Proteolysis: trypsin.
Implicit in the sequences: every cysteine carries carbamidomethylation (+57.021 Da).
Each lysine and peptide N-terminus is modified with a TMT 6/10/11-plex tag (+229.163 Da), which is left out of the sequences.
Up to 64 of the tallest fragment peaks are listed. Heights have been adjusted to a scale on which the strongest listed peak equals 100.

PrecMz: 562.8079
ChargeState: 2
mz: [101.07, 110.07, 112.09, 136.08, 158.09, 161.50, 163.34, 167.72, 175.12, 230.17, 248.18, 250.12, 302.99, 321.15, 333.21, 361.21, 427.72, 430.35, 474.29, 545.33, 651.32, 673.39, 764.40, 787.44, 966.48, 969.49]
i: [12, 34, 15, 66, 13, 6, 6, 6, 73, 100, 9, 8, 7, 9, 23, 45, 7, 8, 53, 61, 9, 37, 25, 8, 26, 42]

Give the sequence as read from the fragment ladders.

For precursor m/z 562.8079 and charge 2+: neutral mass 1123.601 Da.

y-ion series, C-terminus onward, starting at 19.018 (water plus a proton):
y1 175.12: +156.10 = R
y? 651.32: +476.20 = a stretch that the mass alone does not identify
y? 764.40: +113.08 = L/I
Whole peptide (MH+) minus the last y ion: 360.21 = M with the terminal +229.16

Reading the b ions from the N-terminus, with a proton (1.007) as the start:
b1 361.21: +360.20 = M with the terminal +229.16
b2 474.29: +113.08 = L/I
b3 545.33: +71.04 = A
b4 673.39: +128.06 = Q
b5 787.44: +114.05 = N
From: last b ion; to: whole peptide (MH+ - H2O); difference: 319.16 = a mass that would fit R + Y

Across the two ladders, b 787.44 to the complement of y 175.12: 163.06 = Y

The match is the peptide MLAQNYR. Its calculated mass is 1123.601 Da. The mass differences alone cannot distinguish L from I.

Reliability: 0.99
Annotation:
101.07: imm. Q
112.09: imm. R-NH3
136.08: imm. Y
158.09: y1-NH3
175.12: y1
230.17: intact tag
321.15: y2-NH3
333.21: a1
361.21: b1
474.29: b2
545.33: b3
651.32: y5
673.39: b4
764.40: y6
787.44: b5